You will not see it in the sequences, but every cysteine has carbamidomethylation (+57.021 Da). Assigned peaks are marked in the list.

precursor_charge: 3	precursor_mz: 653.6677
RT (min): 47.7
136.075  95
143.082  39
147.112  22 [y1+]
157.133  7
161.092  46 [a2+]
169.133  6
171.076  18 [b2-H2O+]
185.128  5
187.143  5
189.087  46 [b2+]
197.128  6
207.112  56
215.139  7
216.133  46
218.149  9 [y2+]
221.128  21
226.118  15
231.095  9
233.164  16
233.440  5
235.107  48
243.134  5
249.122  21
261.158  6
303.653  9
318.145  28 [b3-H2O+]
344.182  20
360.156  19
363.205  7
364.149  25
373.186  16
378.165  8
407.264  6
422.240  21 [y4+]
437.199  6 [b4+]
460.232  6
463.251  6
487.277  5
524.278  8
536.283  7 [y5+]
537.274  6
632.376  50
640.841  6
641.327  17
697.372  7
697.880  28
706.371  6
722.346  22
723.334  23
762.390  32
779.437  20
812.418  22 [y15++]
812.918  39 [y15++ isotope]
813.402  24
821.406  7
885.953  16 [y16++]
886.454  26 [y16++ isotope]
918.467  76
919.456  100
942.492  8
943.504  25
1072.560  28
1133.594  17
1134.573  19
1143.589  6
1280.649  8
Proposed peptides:
1. STFTDLFSKPVAENGFAK [90%]
Modifications: none; Theoretical neutral mass: 1957.9785 Da; Intensity explained: 22%; Precursor neutral mass: 1957.981 Da

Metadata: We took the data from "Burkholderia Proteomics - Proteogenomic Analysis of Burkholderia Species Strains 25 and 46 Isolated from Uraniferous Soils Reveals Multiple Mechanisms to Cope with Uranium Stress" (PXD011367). Source organism: Burkholderia sp. H5.7(2011). Sample conditions: strain: SRS-46; genome: SAMN08567954; material: cells; treatment: untreated (no uranium); dose: 0 µM uranium; time: 1 day; medium: 4 M medium with 0.04% yeast extract. Enzyme: trypsin. Mass spectrometer: Q Exactive.